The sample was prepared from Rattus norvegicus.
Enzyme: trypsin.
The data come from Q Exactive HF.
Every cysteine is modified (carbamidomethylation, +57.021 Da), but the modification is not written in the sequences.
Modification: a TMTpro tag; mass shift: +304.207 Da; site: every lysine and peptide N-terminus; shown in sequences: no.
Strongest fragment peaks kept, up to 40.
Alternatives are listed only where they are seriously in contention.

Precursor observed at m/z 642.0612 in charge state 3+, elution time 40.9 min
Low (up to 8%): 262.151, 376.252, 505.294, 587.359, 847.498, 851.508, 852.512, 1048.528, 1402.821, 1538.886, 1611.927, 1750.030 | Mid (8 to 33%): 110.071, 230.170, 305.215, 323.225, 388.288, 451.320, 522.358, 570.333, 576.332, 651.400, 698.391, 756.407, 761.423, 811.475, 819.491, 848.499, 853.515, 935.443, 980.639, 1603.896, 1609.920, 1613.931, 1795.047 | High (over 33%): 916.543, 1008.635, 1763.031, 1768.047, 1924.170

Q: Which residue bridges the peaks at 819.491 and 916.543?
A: A difference of 97.052 is observed; it matches proline (P), residue mass 97.053.

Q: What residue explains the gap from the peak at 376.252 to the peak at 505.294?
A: A gap of 129.042 fits glutamate (E), residue mass 129.043.

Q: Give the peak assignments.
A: 305.215 [tag ion], 376.252 [b1], 451.320 [y1], 505.294 [b2], 522.358 [y2], 576.332 [b3], 651.400 [y3], 819.491 [y5], 916.543 [y6], 980.639 [a4], 1008.635 [b4], 1402.821 [b8], 1924.170 [parent]

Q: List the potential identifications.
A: AEAKPPAEAK
Est. probability: 99%

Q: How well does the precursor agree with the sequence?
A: Expected m/z 642.0610; deviation +0.3 ppm.

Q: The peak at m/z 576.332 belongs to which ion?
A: The ion b3 accounts for m/z 576.332: the first 3 residues (AEA), charge 1+.

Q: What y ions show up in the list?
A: y1, y2, y3, y5 and y6.

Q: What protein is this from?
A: Neurofilament heavy polypeptide (Nefh, P16884), residues 722 to 731.